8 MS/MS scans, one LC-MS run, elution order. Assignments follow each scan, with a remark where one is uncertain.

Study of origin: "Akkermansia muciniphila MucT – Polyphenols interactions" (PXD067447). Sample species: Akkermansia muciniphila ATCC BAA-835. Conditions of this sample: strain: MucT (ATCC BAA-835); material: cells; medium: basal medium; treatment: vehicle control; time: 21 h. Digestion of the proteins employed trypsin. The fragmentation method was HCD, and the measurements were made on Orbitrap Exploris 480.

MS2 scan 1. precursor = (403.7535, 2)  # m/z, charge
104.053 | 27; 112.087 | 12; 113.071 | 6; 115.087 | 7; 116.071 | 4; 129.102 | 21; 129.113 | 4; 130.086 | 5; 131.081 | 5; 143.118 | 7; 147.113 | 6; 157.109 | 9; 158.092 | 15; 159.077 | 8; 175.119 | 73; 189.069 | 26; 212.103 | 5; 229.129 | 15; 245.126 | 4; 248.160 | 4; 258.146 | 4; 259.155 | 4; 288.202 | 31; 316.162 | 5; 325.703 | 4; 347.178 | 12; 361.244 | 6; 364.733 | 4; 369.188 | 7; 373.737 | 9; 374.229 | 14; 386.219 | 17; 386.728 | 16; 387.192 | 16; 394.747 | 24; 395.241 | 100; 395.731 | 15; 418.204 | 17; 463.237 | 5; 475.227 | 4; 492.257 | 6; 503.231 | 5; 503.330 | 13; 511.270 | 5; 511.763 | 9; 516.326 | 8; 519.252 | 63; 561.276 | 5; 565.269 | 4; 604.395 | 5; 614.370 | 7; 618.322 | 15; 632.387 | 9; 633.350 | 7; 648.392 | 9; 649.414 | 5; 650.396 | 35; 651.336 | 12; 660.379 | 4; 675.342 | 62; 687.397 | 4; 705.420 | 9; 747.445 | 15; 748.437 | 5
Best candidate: unknown

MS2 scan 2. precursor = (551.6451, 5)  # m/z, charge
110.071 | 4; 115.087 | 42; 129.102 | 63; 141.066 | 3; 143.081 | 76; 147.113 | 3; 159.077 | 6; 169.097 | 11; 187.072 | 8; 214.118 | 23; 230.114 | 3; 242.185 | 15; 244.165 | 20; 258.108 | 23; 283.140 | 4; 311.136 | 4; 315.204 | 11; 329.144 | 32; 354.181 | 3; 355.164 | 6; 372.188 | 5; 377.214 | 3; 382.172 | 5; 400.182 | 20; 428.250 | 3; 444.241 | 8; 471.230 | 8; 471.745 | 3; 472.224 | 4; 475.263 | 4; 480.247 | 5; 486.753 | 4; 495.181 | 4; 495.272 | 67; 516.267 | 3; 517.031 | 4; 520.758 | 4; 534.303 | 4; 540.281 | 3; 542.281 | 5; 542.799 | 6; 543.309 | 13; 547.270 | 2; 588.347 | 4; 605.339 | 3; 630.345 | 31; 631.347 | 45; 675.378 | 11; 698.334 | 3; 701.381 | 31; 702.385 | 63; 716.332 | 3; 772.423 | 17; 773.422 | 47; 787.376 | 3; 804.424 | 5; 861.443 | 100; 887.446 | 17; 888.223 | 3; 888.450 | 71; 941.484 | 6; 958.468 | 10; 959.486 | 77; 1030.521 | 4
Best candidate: unidentified
Seems to contain ions of: AAADAASVEAPK, 2+, precursor 550.78. Ions: b2 143.08, y1 147.11, b3 214.12, y2 244.17, y3 315.20, b4 329.14, b5 400.18, y6 630.35, y7 701.38, y8 772.42, y9 887.45

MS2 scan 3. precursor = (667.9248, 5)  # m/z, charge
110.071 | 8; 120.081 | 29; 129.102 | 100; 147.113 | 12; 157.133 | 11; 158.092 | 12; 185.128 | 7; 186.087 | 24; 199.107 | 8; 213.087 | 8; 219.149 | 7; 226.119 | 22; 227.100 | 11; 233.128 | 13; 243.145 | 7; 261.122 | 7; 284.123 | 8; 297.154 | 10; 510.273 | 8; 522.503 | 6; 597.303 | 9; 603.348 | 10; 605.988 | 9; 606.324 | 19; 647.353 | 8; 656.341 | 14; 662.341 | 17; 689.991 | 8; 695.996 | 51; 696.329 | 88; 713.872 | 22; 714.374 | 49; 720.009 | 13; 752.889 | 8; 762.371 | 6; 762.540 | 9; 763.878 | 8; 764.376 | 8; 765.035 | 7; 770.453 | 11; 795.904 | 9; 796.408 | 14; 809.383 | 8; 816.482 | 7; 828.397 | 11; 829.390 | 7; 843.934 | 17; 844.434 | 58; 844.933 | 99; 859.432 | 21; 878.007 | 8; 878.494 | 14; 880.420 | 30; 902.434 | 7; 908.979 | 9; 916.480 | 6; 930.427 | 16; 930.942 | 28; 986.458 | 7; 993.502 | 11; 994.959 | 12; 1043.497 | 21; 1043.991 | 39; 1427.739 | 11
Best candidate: SKFFSPDALSGAPEGFECLDAK(+42.01)HPDWKGEK (prob. 75%); else SK(+42.01)FFSPDALSGAPEGFECLDAKHPDWKGEK (prob. 10%)
Positional isomers that this scan does not fully resolve.
Protein: Pyruvate-flavodoxin oxidoreductase (nifJ, A0A6N2UYB5)
Fragment matches for the first candidate:
H immonium	110.07
F immonium	120.08
y1-H2O	129.10
y1	147.11
b2-NH3	199.11
b4	510.27
b5	597.30
y5	647.35
y6	762.37
b7	809.38
y7	859.43
b8	880.42
b9	993.50

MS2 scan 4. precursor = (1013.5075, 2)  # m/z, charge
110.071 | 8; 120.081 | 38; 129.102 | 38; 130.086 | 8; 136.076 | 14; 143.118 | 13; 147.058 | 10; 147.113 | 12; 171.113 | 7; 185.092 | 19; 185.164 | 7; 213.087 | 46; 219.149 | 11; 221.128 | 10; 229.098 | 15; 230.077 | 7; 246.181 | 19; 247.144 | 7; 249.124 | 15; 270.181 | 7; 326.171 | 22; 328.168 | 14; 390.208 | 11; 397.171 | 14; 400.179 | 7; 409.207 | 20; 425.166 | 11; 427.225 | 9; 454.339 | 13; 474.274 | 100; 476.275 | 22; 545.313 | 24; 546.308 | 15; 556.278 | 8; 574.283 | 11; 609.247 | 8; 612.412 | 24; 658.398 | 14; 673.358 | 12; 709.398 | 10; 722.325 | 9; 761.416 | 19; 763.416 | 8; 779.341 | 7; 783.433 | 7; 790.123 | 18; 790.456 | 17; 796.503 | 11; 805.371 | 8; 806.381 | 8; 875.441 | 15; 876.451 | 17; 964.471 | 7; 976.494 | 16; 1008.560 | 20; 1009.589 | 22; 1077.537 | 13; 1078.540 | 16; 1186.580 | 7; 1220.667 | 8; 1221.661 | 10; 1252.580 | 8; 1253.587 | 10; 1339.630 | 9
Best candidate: unknown

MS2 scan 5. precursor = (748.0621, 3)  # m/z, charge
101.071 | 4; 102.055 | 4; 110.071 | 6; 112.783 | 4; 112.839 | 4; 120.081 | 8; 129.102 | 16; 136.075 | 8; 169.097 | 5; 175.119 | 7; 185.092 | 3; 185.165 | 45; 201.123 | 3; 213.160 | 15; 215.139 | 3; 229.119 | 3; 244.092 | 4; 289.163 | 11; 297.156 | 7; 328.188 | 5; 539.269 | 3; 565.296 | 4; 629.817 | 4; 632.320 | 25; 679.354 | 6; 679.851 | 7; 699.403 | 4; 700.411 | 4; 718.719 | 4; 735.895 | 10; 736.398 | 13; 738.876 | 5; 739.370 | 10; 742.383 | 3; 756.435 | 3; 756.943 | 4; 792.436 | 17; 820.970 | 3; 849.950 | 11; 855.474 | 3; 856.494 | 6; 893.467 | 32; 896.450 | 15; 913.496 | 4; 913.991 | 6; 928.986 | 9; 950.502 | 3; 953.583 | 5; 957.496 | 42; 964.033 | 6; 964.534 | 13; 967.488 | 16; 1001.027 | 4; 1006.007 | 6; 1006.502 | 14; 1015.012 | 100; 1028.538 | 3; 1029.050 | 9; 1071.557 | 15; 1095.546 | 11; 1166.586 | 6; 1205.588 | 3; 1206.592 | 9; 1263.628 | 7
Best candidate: no peptide assigned
Seems to contain ions of: MTPAQAGCFLMGLR, 2+, precursor 748.36. Ions: y1 175.12, y8 896.45, y9 967.49, y10 1095.55, y11 1166.59, y12 1263.63

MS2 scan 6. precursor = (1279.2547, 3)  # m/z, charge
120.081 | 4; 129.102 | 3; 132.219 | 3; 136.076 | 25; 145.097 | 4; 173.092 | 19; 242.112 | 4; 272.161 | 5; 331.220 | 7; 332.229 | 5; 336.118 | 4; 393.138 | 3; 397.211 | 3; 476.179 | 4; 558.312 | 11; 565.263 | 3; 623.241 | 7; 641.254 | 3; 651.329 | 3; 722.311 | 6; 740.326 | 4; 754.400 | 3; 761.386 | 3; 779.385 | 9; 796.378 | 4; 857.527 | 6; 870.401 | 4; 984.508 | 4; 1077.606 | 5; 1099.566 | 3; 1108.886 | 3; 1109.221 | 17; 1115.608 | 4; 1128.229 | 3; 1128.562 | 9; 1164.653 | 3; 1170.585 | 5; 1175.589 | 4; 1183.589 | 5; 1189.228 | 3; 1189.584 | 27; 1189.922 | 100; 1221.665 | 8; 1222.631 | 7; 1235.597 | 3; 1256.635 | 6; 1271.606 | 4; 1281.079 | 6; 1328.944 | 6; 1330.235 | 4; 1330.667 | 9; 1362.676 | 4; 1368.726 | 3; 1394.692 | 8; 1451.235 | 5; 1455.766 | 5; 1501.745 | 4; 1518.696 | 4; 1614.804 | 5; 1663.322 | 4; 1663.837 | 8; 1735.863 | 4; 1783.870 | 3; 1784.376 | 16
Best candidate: none found

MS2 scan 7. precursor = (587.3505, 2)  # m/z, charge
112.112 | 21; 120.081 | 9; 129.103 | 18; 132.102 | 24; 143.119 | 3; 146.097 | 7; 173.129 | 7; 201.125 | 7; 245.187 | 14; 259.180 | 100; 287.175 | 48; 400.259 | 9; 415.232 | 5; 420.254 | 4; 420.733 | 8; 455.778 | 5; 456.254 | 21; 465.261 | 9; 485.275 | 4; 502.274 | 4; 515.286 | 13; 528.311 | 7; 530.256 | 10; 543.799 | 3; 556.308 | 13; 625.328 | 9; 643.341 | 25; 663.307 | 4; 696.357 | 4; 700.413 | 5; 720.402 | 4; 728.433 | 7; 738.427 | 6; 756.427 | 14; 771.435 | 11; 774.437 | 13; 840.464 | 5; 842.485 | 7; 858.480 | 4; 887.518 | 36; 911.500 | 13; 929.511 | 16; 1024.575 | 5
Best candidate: not identified

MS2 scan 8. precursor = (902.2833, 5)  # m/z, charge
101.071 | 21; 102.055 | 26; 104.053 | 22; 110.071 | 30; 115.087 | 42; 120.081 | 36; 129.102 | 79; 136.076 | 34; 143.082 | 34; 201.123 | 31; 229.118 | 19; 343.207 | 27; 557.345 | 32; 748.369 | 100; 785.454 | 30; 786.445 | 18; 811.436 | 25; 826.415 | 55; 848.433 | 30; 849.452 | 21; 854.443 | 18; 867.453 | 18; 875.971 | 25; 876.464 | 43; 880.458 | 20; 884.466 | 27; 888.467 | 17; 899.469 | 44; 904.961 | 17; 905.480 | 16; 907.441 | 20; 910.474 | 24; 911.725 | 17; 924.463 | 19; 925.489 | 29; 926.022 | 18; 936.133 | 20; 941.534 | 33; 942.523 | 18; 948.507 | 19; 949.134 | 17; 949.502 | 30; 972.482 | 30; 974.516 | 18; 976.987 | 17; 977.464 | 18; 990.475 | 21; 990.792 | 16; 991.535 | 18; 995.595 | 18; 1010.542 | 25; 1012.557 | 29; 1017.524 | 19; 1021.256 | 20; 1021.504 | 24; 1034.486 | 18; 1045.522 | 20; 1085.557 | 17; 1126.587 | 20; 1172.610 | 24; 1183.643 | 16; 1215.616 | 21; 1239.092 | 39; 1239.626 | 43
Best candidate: not identified